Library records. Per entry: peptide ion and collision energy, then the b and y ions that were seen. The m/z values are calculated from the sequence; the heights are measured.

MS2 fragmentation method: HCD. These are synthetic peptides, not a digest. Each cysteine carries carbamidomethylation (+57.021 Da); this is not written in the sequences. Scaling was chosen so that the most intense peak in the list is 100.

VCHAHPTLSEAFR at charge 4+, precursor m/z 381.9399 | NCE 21
161.597	4	y2++
175.119	23	y1
197.116	13	y3++
260.106	8	b2
303.134	4	b5++
305.153	9	y5++
322.187	92	y2
335.164	2	b9+++
351.661	3	b6++
393.224	100	y3
397.165	4	b3
402.185	42	b7++
458.727	39	b8++
460.745	2	y8++
468.202	2	b4
475.895	3	y12+++
502.243	43	b9++
522.267	22	y4
529.275	2	y9++
566.764	31	b10++
605.261	16	b5
609.299	6	y5
803.362	3	b7
916.446	2	b8

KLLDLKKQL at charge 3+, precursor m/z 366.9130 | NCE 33
132.102	31	y1
242.186	33	b2
258.679	19	y4++
260.160	24	y2
315.221	57	y5++
355.270	13	b3
372.734	12	y6++
388.255	62	y3
429.276	14	y7++
470.297	35	b4
485.818	8	y8++
516.350	100	y4
583.381	5	b5
629.434	12	y5
711.476	7	b6
744.461	34	y6
857.545	16	y7

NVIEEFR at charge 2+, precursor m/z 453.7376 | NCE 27
175.119	2	y1
214.119	22	b2
322.187	10	y2
327.203	3	b3
347.182	2	y5++
396.716	1	y6++
451.230	8	y3
580.273	33	y4
693.357	100	y5
792.425	2	y6

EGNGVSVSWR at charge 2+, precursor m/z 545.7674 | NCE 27
175.119	4	y1
187.071	2	b2
301.114	2	b3
317.669	1	y5++
358.136	4	b4
361.198	5	y2
448.230	29	y3
452.735	1	y8++
457.204	2	b5
544.236	1	b6
547.299	15	y4
634.331	100	y5
733.399	10	y6
790.421	15	y7
904.464	3	y8
961.485	1	y9

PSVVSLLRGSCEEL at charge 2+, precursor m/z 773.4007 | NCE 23
132.102	3	y1
185.092	22	b2
261.145	4	y2
284.160	48	b3
383.229	37	b4
390.187	5	y3
470.261	10	b5
550.218	10	y4
578.811	4	b11++
583.345	10	b6
631.824	1	y11++
637.250	1	y5
643.332	27	b12++
681.358	2	y12++
694.271	10	y6
696.429	7	b7
707.853	100	b13++
850.372	25	y7
852.530	27	b8
909.552	4	b9
963.456	36	y8
996.584	14	b10
1076.541	20	y9
1156.614	11	b11
1163.573	74	y10
1262.641	41	y11
1285.657	13	b12
1361.709	15	y12
1414.699	3	b13
1448.741	14	y13

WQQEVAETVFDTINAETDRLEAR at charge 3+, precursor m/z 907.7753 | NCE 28
175.119	5	y1
246.156	4	y2
315.145	25	b2
443.204	3	b3
572.246	3	b4
644.384	3	y5
671.315	4	b5
694.860	12	y12++
752.374	5	y13++
825.908	15	y14++
875.442	19	y15++
925.966	47	y16++
990.487	35	y17++
1026.006	97	y18++
1075.540	67	y19++
1140.061	58	y20++
1204.090	100	y21++
1268.120	4	y22++
1388.713	4	y12

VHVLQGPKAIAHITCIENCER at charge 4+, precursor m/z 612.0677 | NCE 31
175.119	17	y1
237.135	100	b2
336.203	25	b3
417.916	31	b12+++
455.610	7	b13+++
464.192	10	y3
489.293	25	b14+++
490.700	6	y7++
541.224	5	y8++
542.636	10	b15+++
557.840	20	b11++
577.346	20	b5
578.235	24	y4
623.642	5	y16+++
626.370	51	b12++
682.912	6	b13++
704.023	30	y18+++
707.278	53	y5
737.045	79	y19+++
758.356	7	y12++
782.732	10	y20+++
793.874	8	y13++
820.362	36	y6
934.959	8	y16++
980.392	50	y7
1081.440	67	y8
1194.524	8	y9

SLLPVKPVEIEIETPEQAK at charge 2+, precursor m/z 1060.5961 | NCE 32
147.113	5	y1
201.123	31	b2
218.150	6	y2
314.207	13	b3
346.208	8	y3
411.260	13	b4
475.251	2	y4
510.329	6	b5
572.304	56	y5
603.361	3	b11++
638.424	2	b6
673.352	21	y6
735.476	2	b7
741.888	4	y13++
774.948	2	b14++
802.394	14	y7
805.935	25	y14++
834.545	2	b8
903.996	43	y16++
915.478	12	y8
960.538	8	y17++
963.587	3	b9
1044.521	11	y9
1157.605	9	y10
1205.714	5	b11
1286.647	9	y11
1318.798	2	b12
1385.716	5	y12
1447.841	7	b13
1482.769	100	y13
1548.888	10	b14
1610.864	10	y14
1709.932	3	y15
1774.984	2	b16
1806.985	12	y16

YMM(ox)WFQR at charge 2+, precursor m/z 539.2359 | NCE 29
175.119	15	y1
295.111	20	b2
303.178	15	y2
392.184	15	y5++
442.146	17	b3
450.246	36	y3
457.704	18	y6++
628.226	1	b4
636.325	87	y4
783.361	100	y5
914.401	27	y6

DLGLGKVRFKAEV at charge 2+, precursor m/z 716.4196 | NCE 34
118.086	3	y1
229.118	68	b2
247.129	1	y2
286.140	100	b3
318.166	2	y3
399.224	5	b4
420.259	3	b8++
446.261	5	y4
456.245	4	b5
488.801	3	y8++
517.311	17	y9++
557.840	21	b10++
573.853	13	y10++
593.359	21	b11++
602.364	36	y11++
657.880	26	b12++
658.906	21	y12++
683.409	4	b7
749.430	16	y6
839.510	5	b8
848.499	20	y7
976.594	10	y8
986.578	1	b9
1033.615	51	y9
1114.673	7	b10
1146.699	6	y10
1185.710	3	b11
1203.721	19	y11

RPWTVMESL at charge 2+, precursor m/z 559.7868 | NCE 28
132.102	35	y1
219.134	63	y2
254.161	7	b2
320.682	2	b5++
348.177	4	y3
386.202	3	b6++
440.240	4	b3
450.723	11	b7++
479.217	4	y4
494.239	7	b8++
541.288	8	b4
640.357	57	b5
771.397	58	b6
900.440	100	b7
987.472	39	b8

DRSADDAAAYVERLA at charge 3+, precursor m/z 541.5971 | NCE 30
203.139	3	y2
272.135	1	b2
273.119	1	b5++
294.179	5	y5++
330.633	4	b6++
359.167	1	b3
359.240	13	y3
366.151	18	b7++
375.711	12	y6++
401.670	20	b8++
411.229	2	y7++
430.204	2	b4
437.188	7	b9++
488.283	72	y4
518.720	1	b10++
545.231	8	b5
587.351	100	y5
660.258	40	b6
710.826	10	b13++
731.295	71	b7
750.414	83	y6
767.368	2	b14++
802.333	65	b8
821.452	39	y7
873.370	56	b9
892.489	7	y8
1036.433	10	b10

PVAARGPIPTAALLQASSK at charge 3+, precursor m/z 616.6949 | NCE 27
147.113	3	y1
197.128	23	b2
234.145	5	y2
248.156	1	b5++
268.166	4	b3
276.666	2	b6++
317.182	2	y6++
321.177	6	y3
325.193	4	b7++
339.203	1	b4
373.724	3	y7++
381.735	33	b8++
392.214	8	y4
409.243	2	y8++
430.261	14	b9++
444.761	1	y9++
480.785	18	b10++
495.304	3	b5
516.303	20	b11++
520.273	16	y5
543.811	57	y11++
551.822	33	b12++
552.325	19	b6
608.364	12	b13++
633.357	35	y6
664.906	3	b14++
728.935	3	b15++
746.441	22	y7
755.441	2	y15++
762.462	68	b8
764.454	6	b16++
790.960	7	y16++
817.478	32	y8
826.478	100	y17++
876.012	24	y18++
888.515	19	y9
960.562	4	b10
989.563	13	y10
1031.600	2	b11
1086.615	19	y11
1102.637	4	b12
1215.721	1	b13